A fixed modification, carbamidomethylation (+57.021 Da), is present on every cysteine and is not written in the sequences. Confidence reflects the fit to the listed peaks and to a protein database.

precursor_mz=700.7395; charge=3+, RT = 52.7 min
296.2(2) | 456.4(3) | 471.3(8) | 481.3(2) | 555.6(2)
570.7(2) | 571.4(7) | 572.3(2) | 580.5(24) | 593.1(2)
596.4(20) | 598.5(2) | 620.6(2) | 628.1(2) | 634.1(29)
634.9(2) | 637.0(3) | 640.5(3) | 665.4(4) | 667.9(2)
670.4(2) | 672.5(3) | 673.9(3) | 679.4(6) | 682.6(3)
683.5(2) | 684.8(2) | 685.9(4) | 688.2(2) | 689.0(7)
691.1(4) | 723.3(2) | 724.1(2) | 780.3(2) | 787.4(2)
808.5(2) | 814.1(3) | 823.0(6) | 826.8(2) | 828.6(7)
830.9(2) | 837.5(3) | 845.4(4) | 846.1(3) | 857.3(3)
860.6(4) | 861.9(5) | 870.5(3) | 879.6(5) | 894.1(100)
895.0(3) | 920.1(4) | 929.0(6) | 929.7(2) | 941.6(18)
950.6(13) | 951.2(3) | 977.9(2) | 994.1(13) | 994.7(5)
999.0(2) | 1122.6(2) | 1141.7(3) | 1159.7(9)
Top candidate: not identified

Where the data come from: The sample is from Bacillus subtilis subsp. subtilis str. 168. Sample conditions: strain: 168 trp+; material: cells (intracellular proteins); extract: Lys-C digest; method: LTQ Orbitrap Elite, CID. Note that fragmentation was by CID. Expect fragment mass errors of up to 0.5 m/z.